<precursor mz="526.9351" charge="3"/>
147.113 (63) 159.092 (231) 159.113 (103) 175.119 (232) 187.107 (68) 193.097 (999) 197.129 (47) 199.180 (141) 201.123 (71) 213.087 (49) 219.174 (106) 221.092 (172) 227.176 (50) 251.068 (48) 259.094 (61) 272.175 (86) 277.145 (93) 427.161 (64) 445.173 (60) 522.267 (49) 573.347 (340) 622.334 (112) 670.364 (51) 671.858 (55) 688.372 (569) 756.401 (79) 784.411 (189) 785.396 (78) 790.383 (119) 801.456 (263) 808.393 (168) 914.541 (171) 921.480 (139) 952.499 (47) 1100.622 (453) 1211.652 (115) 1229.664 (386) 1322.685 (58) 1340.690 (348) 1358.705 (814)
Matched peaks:
* 175.119 = y1
* 573.347 = y4
* 688.372 = y5
* 801.456 = y6
* 914.541 = y7
* 1100.622 = y8
* 1229.664 = y9
* 1358.705 = y10
* 221.092 = b2
* 670.364 = y5-H2O
* 1211.652 = y9-H2O
* 1340.690 = y10-H2O
* 193.097 = a2
* 199.180 = internal LL-CO
* 227.176 = internal LL
* 259.094 = internal EE
* 427.161 = internal EEW-H2O
* 445.173 = internal EEW
* 159.092 = Imm-W
Sequence: GYEEWLLN[Deamidated]EIRR (very high)
Monoisotopic mass: 1577.7838 Da; Mass error: -0.2 ppm; Explained intensity: 75%; Bonds covered: 8 of 11; Observed mass: 1577.783 Da; Residues the ladder does not order: G1-Y2, E9-R11

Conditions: The sample comes from Homo sapiens. The study compares the glomerular proteome of two forms of C3 glomerulopathy, dense deposit disease and C3 glomerulonephritis, to explain why deposits appear dense only in dense deposit disease. Glomeruli were laser-microdissected from kidney biopsies of patient cases and controls and analysed by label-free LC-MS/MS. Conditions of this sample: material: laser-microdissected glomeruli (FFPE kidney biopsy); clinical group: C3 glomerulonephritis. Digestion was done with trypsin.